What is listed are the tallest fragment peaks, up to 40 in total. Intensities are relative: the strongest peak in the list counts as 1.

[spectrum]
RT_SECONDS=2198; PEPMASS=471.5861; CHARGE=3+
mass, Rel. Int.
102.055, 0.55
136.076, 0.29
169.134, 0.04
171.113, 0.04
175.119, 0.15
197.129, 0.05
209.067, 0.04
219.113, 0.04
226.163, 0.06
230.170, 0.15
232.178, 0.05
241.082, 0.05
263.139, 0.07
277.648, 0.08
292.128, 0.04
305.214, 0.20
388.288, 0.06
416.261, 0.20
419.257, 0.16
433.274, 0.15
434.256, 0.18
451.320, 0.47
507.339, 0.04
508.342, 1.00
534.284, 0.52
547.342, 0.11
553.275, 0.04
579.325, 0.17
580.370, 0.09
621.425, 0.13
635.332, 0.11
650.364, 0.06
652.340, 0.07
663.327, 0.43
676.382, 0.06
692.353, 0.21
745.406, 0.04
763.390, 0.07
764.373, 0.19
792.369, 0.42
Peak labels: 175.119 is y1 | 416.261 is y4 | 579.325 is y5 | 650.364 is y6 | 433.274 is b1 | 692.353 is b4 | 763.390 is b5 | 136.076 is Y immonium | 305.214 is whole tag
Rank 1: (tmtpro)-QSGDAAYGALR (99%)
Modifications: a TMTpro tag on the N-terminus | Formula: C54[13C]7H98N16[15N]2O20 | Error: -1.1 ppm | Bond coverage: 6 of 10 | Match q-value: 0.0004

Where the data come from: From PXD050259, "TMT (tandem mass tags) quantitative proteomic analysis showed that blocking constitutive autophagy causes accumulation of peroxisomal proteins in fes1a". Sample from Arabidopsis thaliana. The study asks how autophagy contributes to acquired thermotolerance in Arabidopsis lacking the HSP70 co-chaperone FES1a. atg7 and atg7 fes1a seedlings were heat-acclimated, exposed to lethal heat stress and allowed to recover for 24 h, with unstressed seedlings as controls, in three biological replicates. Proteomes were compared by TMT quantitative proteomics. Sample conditions: material: seedlings; medium: MS solid medium. Protease for the digest: trypsin. The mass spectrometer used was Q Exactive HF, with HCD as the fragmentation method.